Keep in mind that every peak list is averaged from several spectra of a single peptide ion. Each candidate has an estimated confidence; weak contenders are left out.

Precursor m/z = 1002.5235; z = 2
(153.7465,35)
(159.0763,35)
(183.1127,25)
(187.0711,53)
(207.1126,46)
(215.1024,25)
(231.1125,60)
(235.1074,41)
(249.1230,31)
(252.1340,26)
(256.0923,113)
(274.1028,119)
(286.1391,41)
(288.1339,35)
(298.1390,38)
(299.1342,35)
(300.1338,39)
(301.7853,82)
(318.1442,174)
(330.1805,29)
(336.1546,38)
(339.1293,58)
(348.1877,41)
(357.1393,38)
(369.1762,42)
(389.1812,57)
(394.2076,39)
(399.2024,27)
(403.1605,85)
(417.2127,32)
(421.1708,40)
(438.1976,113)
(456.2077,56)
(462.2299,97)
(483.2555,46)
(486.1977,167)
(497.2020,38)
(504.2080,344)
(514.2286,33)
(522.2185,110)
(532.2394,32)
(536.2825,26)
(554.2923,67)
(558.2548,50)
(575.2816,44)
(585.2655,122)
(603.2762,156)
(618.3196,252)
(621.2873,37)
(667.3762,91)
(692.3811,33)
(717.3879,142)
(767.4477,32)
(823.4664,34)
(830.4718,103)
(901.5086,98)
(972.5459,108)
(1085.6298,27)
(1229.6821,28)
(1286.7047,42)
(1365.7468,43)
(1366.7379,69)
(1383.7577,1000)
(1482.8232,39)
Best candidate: DASFTVPGGSIAALVGVNGSGK, secure, 99%
PTMs: none; Stretches of unproven order: D1-A2, G9-S10, G16-V17, G19-K22
Peak assignments:
(153.7465,35) "?"
(159.0763,35) "a2"
(183.1127,25) "?"
(187.0711,53) "b2"
(207.1126,46) "int SF-CO"
(215.1024,25) "?"
(231.1125,60) "int FT-H2O"
(235.1074,41) "int SF"
(249.1230,31) "int FT"
(252.1340,26) "?"
(256.0923,113) "b3-H2O"
(274.1028,119) "b3"
(286.1391,41) "?"
(288.1339,35) "?"
(298.1390,38) "?"
(299.1342,35) "int PGGS"
(300.1338,39) "?"
(301.7853,82) "?"
(318.1442,174) "int SFT-H2O"
(330.1805,29) "y4-H2O"
(336.1546,38) "int SFT"
(339.1293,58) "?"
(348.1877,41) "y4"
(357.1393,38) "?"
(369.1762,42) "?"
(389.1812,57) "?"
(394.2076,39) "?"
(399.2024,27) "?"
(403.1605,85) "b4-H2O"
(417.2127,32) "?"
(421.1708,40) "b4"
(438.1976,113) "?"
(456.2077,56) "?"
(462.2299,97) "y5"
(483.2555,46) "int PGGSIA"
(486.1977,167) "?"
(497.2020,38) "?"
(504.2080,344) "b5-H2O"
(514.2286,33) "?"
(522.2185,110) "b5"
(532.2394,32) "?"
(536.2825,26) "?"
(554.2923,67) "?"
(558.2548,50) "?"
(575.2816,44) "?"
(585.2655,122) "?"
(603.2762,156) "b6-H2O"
(618.3196,252) "y7"
(621.2873,37) "b6"
(667.3762,91) "?"
(692.3811,33) "y16^2+"
(717.3879,142) "y8"
(767.4477,32) "?"
(823.4664,34) "?"
(830.4718,103) "y9"
(901.5086,98) "y10"
(972.5459,108) "y11"
(1085.6298,27) "y12"
(1229.6821,28) "y14"
(1286.7047,42) "y15"
(1365.7468,43) "y16-H2O"
(1366.7379,69) "y16-NH3"
(1383.7577,1000) "y16"
(1482.8232,39) "y17"

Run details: The sample originates from Escherichia coli. Fragmented by HCD.